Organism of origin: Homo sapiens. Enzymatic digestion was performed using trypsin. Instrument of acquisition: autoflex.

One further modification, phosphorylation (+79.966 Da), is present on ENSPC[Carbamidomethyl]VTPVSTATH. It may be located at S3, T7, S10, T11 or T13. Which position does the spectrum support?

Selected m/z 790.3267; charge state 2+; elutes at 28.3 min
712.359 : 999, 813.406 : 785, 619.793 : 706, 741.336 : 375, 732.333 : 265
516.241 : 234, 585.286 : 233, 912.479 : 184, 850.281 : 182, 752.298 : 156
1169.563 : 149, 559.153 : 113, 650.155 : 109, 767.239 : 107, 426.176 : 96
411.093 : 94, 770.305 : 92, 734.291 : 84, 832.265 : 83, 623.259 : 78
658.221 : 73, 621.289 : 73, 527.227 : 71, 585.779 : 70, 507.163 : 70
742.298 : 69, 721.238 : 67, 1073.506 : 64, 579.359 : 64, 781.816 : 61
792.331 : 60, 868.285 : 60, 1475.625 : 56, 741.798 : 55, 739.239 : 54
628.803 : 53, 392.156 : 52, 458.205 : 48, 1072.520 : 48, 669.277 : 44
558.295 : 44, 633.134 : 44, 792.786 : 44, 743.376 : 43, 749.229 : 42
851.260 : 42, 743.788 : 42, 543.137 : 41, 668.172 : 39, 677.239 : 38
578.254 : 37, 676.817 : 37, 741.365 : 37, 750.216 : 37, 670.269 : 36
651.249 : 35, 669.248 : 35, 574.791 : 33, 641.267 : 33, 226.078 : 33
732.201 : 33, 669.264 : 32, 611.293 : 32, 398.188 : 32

The evidence from y11++ at 585.286, y8 at 813.406 and y9 at 912.479 fits S3 and not T7. S3, not S10, is consistent with y5 at 516.241, y7 at 712.359 and y8 at 813.406. S3 fits y5 at 516.241, y7 at 712.359 and y8 at 813.406; the alternative, T11, fails to. The modification is assigned to S3: ENS[Phospho]PC[Carbamidomethyl]VTPVSTATH.

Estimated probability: 99%
Marked peaks:
226.078,b2-H2O
411.093,b3
458.205,internal PC[Carbamidomethyl]VT
516.241,y5
585.286,y11++
619.793,y12-H3PO4++
650.155,b5-H2O
668.172,b5
669.264,b6-H3PO4
676.817,y13-H3PO4++
712.359,y7
741.336,prec-H3PO4++
749.229,b6-H2O
750.216,b6-NH3
767.239,b6
770.305,b7-H3PO4
781.816,prec-NH3++
813.406,y8
850.281,b7-H2O
851.260,b7-NH3
868.285,b7
912.479,y9
1072.520,y10
1169.563,y11